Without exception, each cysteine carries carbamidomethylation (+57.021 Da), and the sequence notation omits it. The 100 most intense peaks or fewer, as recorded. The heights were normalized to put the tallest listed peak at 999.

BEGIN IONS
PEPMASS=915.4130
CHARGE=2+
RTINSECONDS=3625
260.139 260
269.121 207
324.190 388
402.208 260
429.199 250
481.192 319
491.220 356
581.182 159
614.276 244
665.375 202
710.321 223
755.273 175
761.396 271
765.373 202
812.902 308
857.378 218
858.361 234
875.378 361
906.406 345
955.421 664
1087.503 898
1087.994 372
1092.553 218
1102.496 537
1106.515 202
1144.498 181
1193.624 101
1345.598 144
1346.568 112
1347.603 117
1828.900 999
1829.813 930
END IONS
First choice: GQGEIENFPGNYSDFR (confidence 90%)
Elemental formula: C80H112N22O28
Calculated monoisotopic mass: 1828.8016 Da
Precursor error: +5.4 ppm
Explained intensity: 33%
Backbone bonds with an ion: 5 of 15
Source protein: ATP-binding cassette, subfamily F, uup (SAMN05444388_102577, A0A1M5JKT1)
Precursor neutral mass: 1828.811 Da
Stretches of unproven order: G1-I5, G10-R16
Ions assigned: 858.361 [y7], 955.421 [y8 +P], 1102.496 [y9 +F], 1345.598 [y11 +EN], 614.276 [b6], 875.378 [b8 +NF], 710.321 [b7-H2O], 857.378 [b8-H2O], 906.406 [parent-H2O 2+], 269.121 [PGN internal], 429.199 [GEIE internal]

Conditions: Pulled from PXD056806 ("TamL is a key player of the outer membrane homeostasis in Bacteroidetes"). Sample from Flavobacterium johnsoniae. Experimental condition: medium: CYE medium. The proteins had been digested by trypsin. Measured on timsTOF Pro.